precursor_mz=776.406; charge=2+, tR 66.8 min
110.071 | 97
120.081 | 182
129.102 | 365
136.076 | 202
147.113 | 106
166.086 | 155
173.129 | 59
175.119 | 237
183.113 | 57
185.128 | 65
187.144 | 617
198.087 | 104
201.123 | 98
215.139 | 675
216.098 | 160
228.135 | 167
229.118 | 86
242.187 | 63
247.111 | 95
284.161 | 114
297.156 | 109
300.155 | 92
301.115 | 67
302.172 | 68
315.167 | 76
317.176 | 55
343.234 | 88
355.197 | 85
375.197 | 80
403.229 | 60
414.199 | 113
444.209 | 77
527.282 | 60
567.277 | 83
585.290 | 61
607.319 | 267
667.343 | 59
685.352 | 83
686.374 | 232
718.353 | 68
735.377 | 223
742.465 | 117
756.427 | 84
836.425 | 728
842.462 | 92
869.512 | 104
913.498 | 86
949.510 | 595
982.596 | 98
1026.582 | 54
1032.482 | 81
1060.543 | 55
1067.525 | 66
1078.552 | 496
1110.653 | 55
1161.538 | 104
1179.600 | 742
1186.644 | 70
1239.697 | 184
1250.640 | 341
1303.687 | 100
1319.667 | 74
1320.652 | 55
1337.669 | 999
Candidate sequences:
1. TLSATELTQGFLDR: 99%
Explained intensity: 63%
Cleavages seen: 10 of 13
Precursor neutral mass: 1550.797 Da
Residues the ladder does not order: T1-L2, G10-F11, L12-D13
What each peak is:
ion	m/z
y1	175.119
y3	403.229
y5	607.319
y6	735.377
y7	836.425
y8	949.510
y9	1078.552
y10	1179.600
y11	1250.640
y12	1337.669
b2	215.139
b3	302.172
y6-NH3	718.353
y9-H2O	1060.543
y12-H2O	1319.667
y12-NH3	1320.652
b3-H2O	284.161
b4-H2O	355.197
b6-H2O	585.290
a2	187.144
int(LS-CO)	173.129
int(LS-H2O)	183.113
int(LS)	201.123
int(LD)	229.118
Imm-F	120.081
Probable second peptide in the scan: VM[Oxidation]FELAGVPEEIAK, charge 2, m/z 774.90; its peaks: y1 147.113, b2 247.111, y6 686.374, y8 842.462, y9 913.498, y10 1026.582

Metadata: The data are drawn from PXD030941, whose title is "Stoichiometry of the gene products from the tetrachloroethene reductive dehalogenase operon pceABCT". The digestion used trypsin. Measured on Orbitrap Exploris 480.